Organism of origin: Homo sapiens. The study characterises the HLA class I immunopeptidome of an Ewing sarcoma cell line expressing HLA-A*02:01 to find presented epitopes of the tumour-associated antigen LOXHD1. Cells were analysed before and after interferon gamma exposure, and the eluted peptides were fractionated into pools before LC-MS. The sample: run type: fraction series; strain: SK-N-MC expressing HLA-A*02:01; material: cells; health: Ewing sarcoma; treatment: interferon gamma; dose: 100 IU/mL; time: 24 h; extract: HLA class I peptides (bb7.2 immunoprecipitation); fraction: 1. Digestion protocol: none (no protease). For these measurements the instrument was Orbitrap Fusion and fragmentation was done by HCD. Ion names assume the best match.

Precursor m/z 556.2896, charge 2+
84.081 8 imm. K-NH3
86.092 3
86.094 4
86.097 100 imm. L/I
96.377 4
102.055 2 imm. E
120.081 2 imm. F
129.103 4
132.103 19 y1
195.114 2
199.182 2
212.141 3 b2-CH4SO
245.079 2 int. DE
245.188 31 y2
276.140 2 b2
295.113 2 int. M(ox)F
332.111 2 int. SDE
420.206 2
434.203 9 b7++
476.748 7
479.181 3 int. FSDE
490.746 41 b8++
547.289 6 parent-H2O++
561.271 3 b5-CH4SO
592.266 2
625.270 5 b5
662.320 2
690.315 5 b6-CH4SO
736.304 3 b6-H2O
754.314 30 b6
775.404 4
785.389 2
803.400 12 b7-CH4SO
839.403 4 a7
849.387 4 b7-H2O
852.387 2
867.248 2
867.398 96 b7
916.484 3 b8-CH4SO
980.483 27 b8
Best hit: KM(ox)FSDEILL
Probability: 0.99
Modifications: oxidation on M2
Elemental formula: C50H82N10O16S
Precursor mass error: +1.4 ppm
Share of listed intensity explained: 91%
Cleavages seen: 5 of 8
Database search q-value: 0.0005
From protein: Protein O-glucosyltransferase 3 (POGLUT3, Q7Z4H8)
Observed mass: 1110.565 Da